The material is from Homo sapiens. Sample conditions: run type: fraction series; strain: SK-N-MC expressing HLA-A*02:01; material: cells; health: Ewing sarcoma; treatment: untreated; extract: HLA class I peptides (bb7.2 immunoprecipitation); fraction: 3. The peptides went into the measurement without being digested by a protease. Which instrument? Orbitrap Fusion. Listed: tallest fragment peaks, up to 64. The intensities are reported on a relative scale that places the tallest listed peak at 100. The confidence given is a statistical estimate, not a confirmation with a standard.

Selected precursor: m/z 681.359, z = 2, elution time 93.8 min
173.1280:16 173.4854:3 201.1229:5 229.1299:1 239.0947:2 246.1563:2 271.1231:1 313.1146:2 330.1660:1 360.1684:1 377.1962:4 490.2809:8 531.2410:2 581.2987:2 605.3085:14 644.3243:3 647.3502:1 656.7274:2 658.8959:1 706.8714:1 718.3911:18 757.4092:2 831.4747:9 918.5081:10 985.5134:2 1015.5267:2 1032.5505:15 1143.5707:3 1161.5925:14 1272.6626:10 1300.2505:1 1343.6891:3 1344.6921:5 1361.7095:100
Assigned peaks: {"y2": 246.1563, "y3": 377.1962, "y4": 490.2809, "y5": 605.3085, "y6": 718.3911, "y7": 831.4747, "y8": 918.5081, "y9": 1032.5505, "y10": 1161.5925, "y10^2+": 581.2987, "b2": 201.1229, "b3": 330.1660, "b5": 531.2410, "b6": 644.3243, "b7": 757.4092, "b9": 985.5134, "b11": 1272.6626, "y2-17": 229.1299, "y3-17": 360.1684, "y9-17": 1015.5267, "a2": 173.1280, "parent": 1361.7095}
Sequences that fit:
- SLENSLIDIMRA, probability 0.99
Modified residues: none | Elemental formula: C57H100N16O20S | Theoretical neutral mass: 1360.7021 Da | Intensity explained: 90% | Backbone bonds with an ion: 10 of 11 | From protein: Cytoplasmic polyadenylation element-binding protein 2 (CPEB2, Q7Z5Q1) | Location: 254-265 | Protein's organism: Homo sapiens | Observed mass: 1360.703 Da | Order not shown by the fragments: S1-L2